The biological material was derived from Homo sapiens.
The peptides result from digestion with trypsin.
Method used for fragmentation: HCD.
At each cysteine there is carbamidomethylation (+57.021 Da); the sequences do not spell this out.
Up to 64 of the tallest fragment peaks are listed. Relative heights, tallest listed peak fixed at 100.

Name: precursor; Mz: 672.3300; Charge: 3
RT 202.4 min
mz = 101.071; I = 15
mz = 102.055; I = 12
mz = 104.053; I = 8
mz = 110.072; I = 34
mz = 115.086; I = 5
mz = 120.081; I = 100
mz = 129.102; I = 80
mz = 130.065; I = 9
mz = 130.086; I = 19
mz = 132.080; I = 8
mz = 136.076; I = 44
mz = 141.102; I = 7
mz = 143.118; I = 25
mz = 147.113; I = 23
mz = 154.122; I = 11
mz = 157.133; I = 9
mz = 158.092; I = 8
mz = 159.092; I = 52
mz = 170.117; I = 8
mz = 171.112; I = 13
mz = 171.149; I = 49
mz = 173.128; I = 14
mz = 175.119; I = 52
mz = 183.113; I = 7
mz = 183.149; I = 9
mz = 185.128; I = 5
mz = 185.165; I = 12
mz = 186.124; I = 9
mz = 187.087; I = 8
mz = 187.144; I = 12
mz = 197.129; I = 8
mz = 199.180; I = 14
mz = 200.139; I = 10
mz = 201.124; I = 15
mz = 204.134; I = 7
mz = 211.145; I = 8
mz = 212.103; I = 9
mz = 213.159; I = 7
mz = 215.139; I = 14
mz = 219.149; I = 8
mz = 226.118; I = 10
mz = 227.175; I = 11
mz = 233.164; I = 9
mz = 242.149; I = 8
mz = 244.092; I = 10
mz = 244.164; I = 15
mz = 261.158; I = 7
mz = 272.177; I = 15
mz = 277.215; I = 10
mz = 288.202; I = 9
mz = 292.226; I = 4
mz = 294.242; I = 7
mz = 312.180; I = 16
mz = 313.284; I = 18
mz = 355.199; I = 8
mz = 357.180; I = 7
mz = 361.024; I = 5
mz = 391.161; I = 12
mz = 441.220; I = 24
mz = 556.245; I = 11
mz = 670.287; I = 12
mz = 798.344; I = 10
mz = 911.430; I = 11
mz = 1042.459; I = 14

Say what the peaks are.
Imm-F = 120.08; y_1 = 175.12; Imm-W = 159.09; Imm-H = 110.07; a_2 = 143.12; y_3 = 441.22; y_2 = 312.18; Imm-Q = 101.07; y_8 = 1042.46; b_2 = 171.11; y_6-NH3(2+) = 391.16; y_5 = 670.29; Imm-E = 102.06; y_7 = 911.43; y_4 = 556.25; y_6 = 798.34; Imm-M = 104.05; y_1-NH3 = 158.09

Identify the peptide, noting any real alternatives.
VAWIQDFIMLQNN[+0.9840]EHR, probable

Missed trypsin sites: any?
Zero missed sites.

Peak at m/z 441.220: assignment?
m/z 441.220 is identified as y_3, representing the last 3 residues (EHR), charge 1+.

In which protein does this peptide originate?
Cathepsin W (CTSW, P56202), residues 234 to 249.

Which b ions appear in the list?
b2.